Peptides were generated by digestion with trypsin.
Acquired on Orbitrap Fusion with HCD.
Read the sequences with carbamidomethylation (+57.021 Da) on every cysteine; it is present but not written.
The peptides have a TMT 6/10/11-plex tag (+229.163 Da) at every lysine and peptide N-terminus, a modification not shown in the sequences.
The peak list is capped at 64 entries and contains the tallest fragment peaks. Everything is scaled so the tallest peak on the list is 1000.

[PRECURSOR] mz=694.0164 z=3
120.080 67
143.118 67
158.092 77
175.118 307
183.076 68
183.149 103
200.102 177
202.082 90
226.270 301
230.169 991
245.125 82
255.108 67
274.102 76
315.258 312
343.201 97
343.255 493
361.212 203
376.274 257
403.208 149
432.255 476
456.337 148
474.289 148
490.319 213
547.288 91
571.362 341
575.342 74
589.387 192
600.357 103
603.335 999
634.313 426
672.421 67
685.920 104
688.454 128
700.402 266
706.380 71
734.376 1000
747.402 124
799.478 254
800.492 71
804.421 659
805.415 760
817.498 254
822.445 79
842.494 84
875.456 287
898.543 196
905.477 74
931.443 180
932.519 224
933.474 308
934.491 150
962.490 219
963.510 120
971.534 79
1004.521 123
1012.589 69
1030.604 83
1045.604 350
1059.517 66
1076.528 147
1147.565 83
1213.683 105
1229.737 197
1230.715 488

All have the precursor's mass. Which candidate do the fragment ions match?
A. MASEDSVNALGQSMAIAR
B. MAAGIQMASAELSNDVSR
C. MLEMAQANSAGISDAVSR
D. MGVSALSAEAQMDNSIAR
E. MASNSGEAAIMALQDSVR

Choose C, MLEMAQANSAGISDAVSR.

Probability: 0.99
Assigned peaks: 734.376 -> b4 | 603.335 -> b3 | 230.169 -> tag ion | 805.415 -> b5 | 804.421 -> y8 | 432.255 -> y4 | 634.313 -> y6 | 933.474 -> b6 | 175.118 -> y1 | 875.456 -> y9 | 962.490 -> y10 | 361.212 -> b1 | 200.102 -> internal AQ | 474.289 -> b2 | 1076.528 -> y11 | 747.402 -> y7 | 1004.521 -> b7 | 547.288 -> y5 | 202.082 -> internal NS | 1147.565 -> y12 | 245.125 -> y2-NH3 | 158.092 -> y1-NH3 | 274.102 -> internal SDA | 575.342 -> a3 | 905.477 -> a6 | 706.380 -> a4 | 1059.517 -> y11-NH3